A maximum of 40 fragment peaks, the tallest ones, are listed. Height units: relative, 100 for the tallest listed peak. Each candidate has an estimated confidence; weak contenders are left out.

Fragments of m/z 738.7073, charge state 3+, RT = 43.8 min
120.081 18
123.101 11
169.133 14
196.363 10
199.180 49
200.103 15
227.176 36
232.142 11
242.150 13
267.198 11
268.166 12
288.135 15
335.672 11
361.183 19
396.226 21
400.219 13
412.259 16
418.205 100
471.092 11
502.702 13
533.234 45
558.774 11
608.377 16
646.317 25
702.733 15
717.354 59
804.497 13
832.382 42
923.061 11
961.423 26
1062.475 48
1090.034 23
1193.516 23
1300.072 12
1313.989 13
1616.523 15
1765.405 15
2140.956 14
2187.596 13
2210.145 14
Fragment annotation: {"a2": 199.180, "internal AQ": 200.103, "b2": 227.176, "internal LQ": 242.150, "internal PVA": 268.166, "y2": 361.183, "internal PVAQ": 396.226, "internal LQGT": 400.219, "internal LLQG": 412.259, "y3": 418.205, "y4": 533.234, "b6-H2O": 608.377, "y5": 646.317, "y6": 717.354, "b8-H2O": 804.497, "y7": 832.382, "y8": 961.423, "y9": 1062.475, "y10": 1193.516}
Plausible peptides:
1) ILLQGTPVAQMTEDAIDGE[Carbamidomethyl]R	tentative, 40%
2) ILLQGTPVAQMTEDAID[Carbamidomethyl]GER	doubtful, 10%
3) other	tentative, 50%
These differ only in where the modification sits.

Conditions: Sample organism: Homo sapiens. Conditions of this sample: strain: TC-71; material: extracellular vesicles from cell culture medium; health: Ewing sarcoma; medium: IMDM with 10% vesicle-depleted fetal bovine serum; time: 24 h conditioning; extract: RIPA lysate, tryptic digest. The sample was digested using trypsin. Recorded on Q Exactive.